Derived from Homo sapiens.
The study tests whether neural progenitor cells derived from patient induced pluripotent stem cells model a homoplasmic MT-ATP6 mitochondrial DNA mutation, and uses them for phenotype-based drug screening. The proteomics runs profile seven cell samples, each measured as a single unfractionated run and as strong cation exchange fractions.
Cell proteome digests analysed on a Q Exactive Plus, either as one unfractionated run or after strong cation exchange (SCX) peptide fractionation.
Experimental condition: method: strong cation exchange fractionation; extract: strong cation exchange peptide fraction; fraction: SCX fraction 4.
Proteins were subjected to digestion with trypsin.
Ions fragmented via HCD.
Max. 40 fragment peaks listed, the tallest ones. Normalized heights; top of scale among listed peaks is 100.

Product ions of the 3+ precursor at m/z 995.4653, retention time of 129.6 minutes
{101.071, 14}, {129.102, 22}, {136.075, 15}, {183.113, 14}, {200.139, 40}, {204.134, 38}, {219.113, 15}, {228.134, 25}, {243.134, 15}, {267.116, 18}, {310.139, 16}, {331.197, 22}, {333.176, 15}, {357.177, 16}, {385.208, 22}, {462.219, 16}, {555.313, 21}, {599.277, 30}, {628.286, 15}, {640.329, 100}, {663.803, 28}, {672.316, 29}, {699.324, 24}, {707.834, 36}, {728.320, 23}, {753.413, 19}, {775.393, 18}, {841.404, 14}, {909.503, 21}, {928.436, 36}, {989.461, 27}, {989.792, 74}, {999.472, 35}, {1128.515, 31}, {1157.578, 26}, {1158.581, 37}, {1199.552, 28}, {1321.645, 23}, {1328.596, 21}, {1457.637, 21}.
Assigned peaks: y2 (204.134), y3 (333.176), y4 (462.219), y5 (599.277), y6 (728.320), y7 (841.404), y8 (928.436), y9 (999.472), y10 (1128.515), y11 (1199.552), y12 (1328.596), y13 (1457.637), b2 (228.134), b3 (357.177), b11^2+ (672.316), b12^2+ (707.834), y1-H2O (129.102), b10-NH3^2+ (628.286), b11-NH3^2+ (663.803), b12-NH3^2+ (699.324), a1 (101.071), a2 (200.139), parent-H2O^3+ (989.461), parent-NH3^3+ (989.792), int(EI) (243.134), int(AALE) (385.208)
Suggested sequence: QVEQEKC(cam)EIQAALEEAEASLEHEEGK
Conf.: possible, 50%
Other contenders: QVEQEKC(cam)ELQAALEEAEASLEHEEGK [possible, 50%]